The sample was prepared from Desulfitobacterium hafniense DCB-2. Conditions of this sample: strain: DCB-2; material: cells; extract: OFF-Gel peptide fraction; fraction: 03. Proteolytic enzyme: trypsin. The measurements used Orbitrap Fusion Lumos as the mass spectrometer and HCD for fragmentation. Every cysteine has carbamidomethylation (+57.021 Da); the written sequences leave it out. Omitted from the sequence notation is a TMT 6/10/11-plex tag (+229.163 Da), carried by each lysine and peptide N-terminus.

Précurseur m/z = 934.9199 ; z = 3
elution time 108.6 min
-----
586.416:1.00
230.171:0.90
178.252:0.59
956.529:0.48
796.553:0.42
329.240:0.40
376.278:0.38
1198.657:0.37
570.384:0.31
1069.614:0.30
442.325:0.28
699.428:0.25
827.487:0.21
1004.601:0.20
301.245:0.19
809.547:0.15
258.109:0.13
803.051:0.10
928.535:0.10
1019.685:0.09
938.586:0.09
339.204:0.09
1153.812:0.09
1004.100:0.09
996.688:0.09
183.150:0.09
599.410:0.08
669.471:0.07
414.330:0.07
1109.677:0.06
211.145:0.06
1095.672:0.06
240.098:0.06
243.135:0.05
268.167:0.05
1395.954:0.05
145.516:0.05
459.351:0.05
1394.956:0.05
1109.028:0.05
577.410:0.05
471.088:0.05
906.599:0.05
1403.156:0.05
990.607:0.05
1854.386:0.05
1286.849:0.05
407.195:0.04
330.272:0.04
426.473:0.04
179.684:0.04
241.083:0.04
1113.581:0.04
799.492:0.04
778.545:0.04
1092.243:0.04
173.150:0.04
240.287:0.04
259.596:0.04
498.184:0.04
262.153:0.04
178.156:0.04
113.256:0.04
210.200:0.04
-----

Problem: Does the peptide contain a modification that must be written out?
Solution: Modifications to report: none.

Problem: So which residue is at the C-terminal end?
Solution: Lysine, K.

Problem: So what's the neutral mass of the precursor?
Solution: By the relation M = (m/z − 1.00728) × 3, M is 2801.738 Da.

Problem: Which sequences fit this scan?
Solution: VIQEQEIEPLGAIKPIPIK (99%)

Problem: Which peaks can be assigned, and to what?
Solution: 183.15: internal PL-CO | 211.15: internal PL | 230.17: intact tag | 240.10: internal QE-H2O | 243.14: internal EI | 258.11: internal QE | 268.17: internal PLG | 301.25: a1+ | 329.24: b1+ | 339.20: internal PLGA | 376.28: y1+ | 414.33: a2+ | 442.33: b2+ | 570.38: b3+ | 577.41: y6++ | 586.42: y3+ | 599.41: internal GAIK | 669.47: y8++ | 699.43: b4+ | 796.55: y5+ | 799.49: a5+ | 803.05: y11++ | 809.55: internal PLGAIK | 827.49: b5+ | 928.54: a6+ | 956.53: b6+ | 1004.10: b14++ | 1004.60: b14++ isotope | 1069.61: b7+ | 1153.81: y6+ | 1198.66: b8+ | 1394.96: y9+ | 1395.95: y9+ isotope

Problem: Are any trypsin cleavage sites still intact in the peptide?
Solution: It has none.

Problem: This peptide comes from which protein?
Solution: Sigma54 specific transcriptional regulator, Fis family (Dhaf_1361, B8G299), residues 564 to 582.

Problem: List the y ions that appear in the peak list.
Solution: y1, y3, y5, y6, y8, y9 and y11.